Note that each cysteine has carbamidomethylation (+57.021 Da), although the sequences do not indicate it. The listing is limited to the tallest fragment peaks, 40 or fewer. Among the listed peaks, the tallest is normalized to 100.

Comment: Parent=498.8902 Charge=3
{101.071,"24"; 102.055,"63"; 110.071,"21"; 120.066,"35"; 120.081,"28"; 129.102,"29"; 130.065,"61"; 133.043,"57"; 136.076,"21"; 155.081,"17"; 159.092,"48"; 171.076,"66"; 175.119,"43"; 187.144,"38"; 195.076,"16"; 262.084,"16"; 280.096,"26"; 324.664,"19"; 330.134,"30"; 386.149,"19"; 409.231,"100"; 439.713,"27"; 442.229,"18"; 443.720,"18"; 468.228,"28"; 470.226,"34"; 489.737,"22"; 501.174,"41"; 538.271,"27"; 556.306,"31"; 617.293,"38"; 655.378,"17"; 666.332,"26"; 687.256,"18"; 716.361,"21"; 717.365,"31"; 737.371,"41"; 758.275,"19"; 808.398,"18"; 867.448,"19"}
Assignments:
101.07 immonium Q
102.06 immonium E
110.07 immonium H
133.04 immonium C(cam)
159.09 immonium W
175.12 y1
324.66 y5-H2O²⁺
386.15 b3
409.23 y3
501.17 b4
538.27 y4
666.33 y5
687.26 b5
737.37 y6
808.40 y7
Putative IDs:
* PCQDWAAQEPHR, 0.99
Theoretical neutral mass: 1493.6470 Da | Matched intensity: 45% | Protein: Plasminogen (PLG, P00747) | Residues: 501-512 | Taxon: Homo sapiens | Neutral mass: 1493.649 Da | Termini: one end was not made by the enzyme | Order not shown by the fragments: P1-Q3, P10-H11

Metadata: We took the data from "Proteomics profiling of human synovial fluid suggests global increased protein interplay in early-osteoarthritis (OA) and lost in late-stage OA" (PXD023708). Material from Homo sapiens was analysed. Sample details: material: synovial fluid; clinical group: knee osteoarthritis. Protease for the digest: trypsin. Note that the data were acquired on Q Exactive HF-X with HCD fragmentation.